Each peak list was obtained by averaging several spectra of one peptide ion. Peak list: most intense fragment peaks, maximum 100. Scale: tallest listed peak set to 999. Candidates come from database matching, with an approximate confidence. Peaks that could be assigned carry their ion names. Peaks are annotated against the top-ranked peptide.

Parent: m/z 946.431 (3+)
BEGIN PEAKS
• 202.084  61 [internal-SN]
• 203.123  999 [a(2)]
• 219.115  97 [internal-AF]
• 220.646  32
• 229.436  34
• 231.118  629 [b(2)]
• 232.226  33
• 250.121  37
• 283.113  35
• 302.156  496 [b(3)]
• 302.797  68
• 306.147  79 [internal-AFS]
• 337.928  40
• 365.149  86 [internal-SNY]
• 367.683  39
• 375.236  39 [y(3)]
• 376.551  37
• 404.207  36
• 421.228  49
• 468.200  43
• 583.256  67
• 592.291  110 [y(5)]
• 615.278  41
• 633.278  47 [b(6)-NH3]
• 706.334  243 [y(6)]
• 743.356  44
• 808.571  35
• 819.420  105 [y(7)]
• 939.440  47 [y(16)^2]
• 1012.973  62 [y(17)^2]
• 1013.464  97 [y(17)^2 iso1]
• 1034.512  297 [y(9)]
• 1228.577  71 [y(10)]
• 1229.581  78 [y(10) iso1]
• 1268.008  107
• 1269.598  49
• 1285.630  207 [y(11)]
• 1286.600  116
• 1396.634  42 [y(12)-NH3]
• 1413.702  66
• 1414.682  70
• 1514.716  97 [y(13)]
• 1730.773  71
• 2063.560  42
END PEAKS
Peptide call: MVAFSNYFFDTTQGH[Carbamidomethyl]SQINGC[Carbamidomethyl]TVR
Confidence in the match: confident, 99%
Mods: carbamidomethylation on H15 and carbamidomethylation on C21; Calculated monoisotopic mass: 2836.2697 Da; From protein: Tryptophanase (tnaA, P0A853); Taxon: Escherichia coli

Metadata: The sample analysed here came from Escherichia coli. The peptide ions were fragmented by HCD.